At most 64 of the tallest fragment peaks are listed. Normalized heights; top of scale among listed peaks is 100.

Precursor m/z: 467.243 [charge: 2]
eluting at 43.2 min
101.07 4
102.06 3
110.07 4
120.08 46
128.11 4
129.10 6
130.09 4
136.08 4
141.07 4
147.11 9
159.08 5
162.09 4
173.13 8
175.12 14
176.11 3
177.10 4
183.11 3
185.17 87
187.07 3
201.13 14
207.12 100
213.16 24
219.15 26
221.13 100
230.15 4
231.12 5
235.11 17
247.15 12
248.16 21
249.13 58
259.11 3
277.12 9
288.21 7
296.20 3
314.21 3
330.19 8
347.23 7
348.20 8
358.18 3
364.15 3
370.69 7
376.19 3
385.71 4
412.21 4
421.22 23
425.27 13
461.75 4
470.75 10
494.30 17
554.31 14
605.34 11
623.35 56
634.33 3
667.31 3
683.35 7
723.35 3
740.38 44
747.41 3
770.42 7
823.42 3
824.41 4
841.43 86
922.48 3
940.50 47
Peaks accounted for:
147.11 → y1
634.33 → y5
747.41 → y6
187.07 → b2
130.09 → y1-NH3
159.08 → a2
101.07 → imm. Q
Match: ADLDQIMK (confidence 45%) or YFETFVK (confidence 30%) or another sequence or form (confidence 25%)
Measured neutral mass: 932.471 Da

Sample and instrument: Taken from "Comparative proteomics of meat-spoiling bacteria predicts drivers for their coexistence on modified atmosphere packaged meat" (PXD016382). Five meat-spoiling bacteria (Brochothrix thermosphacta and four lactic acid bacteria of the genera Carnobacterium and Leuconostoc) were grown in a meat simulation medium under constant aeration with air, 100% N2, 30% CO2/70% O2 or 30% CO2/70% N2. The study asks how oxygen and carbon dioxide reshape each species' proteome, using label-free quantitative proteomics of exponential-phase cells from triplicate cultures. Sample conditions: material: bacterial cells; medium: meat simulation medium; time: exponential growth phase. Proteins were proteolysed with trypsin. Acquisition: HCD on Q Exactive HF-X.